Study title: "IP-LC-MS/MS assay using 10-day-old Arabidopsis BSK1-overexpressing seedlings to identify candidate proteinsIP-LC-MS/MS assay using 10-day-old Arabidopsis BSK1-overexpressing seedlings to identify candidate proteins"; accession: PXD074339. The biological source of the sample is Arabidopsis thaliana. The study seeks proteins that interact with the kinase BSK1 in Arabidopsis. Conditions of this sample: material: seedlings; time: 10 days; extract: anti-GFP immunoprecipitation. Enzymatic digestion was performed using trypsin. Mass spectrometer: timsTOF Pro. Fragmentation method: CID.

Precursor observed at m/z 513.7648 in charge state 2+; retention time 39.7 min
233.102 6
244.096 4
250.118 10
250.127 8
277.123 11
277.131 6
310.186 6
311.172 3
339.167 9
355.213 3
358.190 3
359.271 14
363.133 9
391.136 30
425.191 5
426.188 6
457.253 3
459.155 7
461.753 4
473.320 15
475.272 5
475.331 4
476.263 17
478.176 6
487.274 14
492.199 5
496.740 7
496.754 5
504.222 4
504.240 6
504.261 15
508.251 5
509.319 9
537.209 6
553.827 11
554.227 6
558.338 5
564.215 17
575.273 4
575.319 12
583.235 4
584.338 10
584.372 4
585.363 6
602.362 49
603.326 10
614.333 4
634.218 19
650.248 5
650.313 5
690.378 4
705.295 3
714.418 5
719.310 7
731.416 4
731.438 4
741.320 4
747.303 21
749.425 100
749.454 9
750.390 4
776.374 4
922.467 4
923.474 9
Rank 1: NYFENLVK
Chance of being right: 90%
Chemical formula: C48H71N11O14 | Error: -3.1 ppm | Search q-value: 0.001 | Precursor neutral mass: 1025.515 Da | Order not fixed by the main ion series: N1-Y2, L6-K8
Identified fragments: 250.118 a2+ | 359.271 y3+ | 554.227 b4+ | 584.338 y5-H2O+ | 602.362 y5+ | 650.248 b5-H2O+ | 731.416 y6-H2O+ | 749.425 y6+